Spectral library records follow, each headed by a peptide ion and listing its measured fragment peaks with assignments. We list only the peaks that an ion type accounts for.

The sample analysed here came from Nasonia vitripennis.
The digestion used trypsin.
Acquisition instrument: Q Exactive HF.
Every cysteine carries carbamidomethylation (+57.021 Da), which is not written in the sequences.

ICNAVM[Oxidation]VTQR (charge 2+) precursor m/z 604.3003
84.044 7 (immonium Q-NH3)
86.097 100 (immonium L/I)
87.056 11 (immonium N)
101.070 6 (immonium Q)
133.043 9 (immonium C(cam))
175.119 42 (y1)
246.127 17 (a2)
274.122 52 (b2)
303.176 10 (y2)
346.118 21 (int. CNA)
388.165 16 (b3)
404.227 17 (y3)
459.201 13 (b4)
503.293 20 (y4)
539.240 10 (y9-NH3²⁺)
547.756 16 (y9²⁺)
586.329 24 (y5-CH4SO)
650.328 43 (y5)
685.397 20 (y6-CH4SO)
749.397 36 (y6)
756.439 14 (y7-CH4SO)
820.436 28 (y7)
870.477 47 (y8-CH4SO)
934.476 68 (y8)
1094.498 10 (y9)
Certainty: firm

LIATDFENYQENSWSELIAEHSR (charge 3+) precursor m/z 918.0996
199.180 100 (a2)
227.175 59 (b2)
262.151 12 (y2)
298.211 14 (b3)
399.208 27 (y3)
528.251 22 (y4)
599.288 72 (y5)
712.371 34 (y6)
825.456 28 (y7)
834.893 8 (y14-NH3²⁺)
924.922 8 (y15²⁺)
954.504 18 (y8)
981.940 13 (y16²⁺)
1041.521 63 (y9)
1119.994 8 (y18²⁺)
1120.503 14 (y18²⁺+i)
1177.564 23 (b10-H2O)
1255.055 16 (y21-NH3²⁺)
1263.559 27 (y21²⁺)
1314.644 16 (y11)
1428.673 23 (y12)
1557.725 21 (y13)
1685.791 14 (y14)
Certainty: firm